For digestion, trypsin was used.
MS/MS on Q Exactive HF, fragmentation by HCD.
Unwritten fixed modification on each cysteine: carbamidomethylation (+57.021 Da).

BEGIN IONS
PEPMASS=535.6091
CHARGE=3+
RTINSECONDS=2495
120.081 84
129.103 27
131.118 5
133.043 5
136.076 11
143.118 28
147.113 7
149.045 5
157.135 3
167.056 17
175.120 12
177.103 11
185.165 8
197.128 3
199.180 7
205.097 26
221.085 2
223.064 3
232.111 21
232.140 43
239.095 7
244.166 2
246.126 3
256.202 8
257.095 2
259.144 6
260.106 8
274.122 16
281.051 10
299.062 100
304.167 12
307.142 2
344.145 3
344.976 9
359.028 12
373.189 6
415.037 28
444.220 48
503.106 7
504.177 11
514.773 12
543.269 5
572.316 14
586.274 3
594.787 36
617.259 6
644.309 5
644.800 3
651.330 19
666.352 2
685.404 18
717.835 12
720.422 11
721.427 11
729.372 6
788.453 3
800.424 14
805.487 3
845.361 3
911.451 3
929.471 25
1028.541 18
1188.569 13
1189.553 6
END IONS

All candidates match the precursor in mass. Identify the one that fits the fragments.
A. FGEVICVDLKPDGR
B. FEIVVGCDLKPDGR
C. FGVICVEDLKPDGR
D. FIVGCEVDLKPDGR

(C)

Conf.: 99%
What each peak is: immonium F at 120.081; immonium C(cam) at 133.043; y1 at 175.120; a2 at 177.103; b2 at 205.097; internal CV-CO at 232.111; y2 at 232.140; internal IC-CO at 246.126; internal CV at 260.106; internal IC at 274.122; b3 at 304.167; internal VED at 344.145; internal VIC at 373.189; y4 at 444.220; internal CVED at 504.177; y9++ at 514.773; y5 at 572.316; y10-NH3++ at 586.274; y10++ at 594.787; y11++ at 651.330; y6 at 685.404; y13++ at 729.372; y7 at 800.424; y8-H2O at 911.451; y8 at 929.471; y9 at 1028.541; y10 at 1188.569